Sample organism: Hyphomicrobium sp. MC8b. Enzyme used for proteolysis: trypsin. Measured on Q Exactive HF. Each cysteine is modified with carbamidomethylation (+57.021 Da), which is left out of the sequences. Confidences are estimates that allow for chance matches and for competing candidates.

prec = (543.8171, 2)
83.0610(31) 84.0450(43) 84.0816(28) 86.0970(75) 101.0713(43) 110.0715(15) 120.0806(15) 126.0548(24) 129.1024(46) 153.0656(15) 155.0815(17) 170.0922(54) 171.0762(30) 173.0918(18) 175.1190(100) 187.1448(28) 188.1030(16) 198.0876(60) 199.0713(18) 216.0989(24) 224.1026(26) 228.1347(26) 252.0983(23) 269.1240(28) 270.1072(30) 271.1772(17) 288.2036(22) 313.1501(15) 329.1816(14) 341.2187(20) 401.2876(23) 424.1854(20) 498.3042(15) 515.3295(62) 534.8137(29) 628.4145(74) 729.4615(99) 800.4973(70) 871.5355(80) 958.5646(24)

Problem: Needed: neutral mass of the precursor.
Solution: Result 1085.620 Da; calc: (m/z − 1.00728) × 2.

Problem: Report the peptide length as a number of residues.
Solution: Length: 10 residues.

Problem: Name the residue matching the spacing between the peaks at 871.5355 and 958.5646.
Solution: The difference is 87.0291, which corresponds to serine (S), residue mass 87.0320.

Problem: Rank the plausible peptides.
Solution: QSAATLNLIR, 99%

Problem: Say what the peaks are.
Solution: 84.05 -> Q-NH3 immonium; 86.10 -> L/I immonium; 101.07 -> a1; 155.08 -> int. AT-H2O; 173.09 -> int. AT; 175.12 -> y1; 188.10 -> a2; 198.09 -> b2-H2O; 199.07 -> b2-NH3; 216.10 -> b2; 228.13 -> int. LN; 269.12 -> b3-H2O; 270.11 -> b3-NH3; 271.18 -> y2-NH3; 288.20 -> y2; 329.18 -> int. TLN; 341.22 -> int. LNL; 401.29 -> y3; 498.30 -> y4-NH3; 515.33 -> y4; 534.81 -> p-H2O^2+; 628.41 -> y5; 729.46 -> y6; 800.50 -> y7; 871.54 -> y8; 958.56 -> y9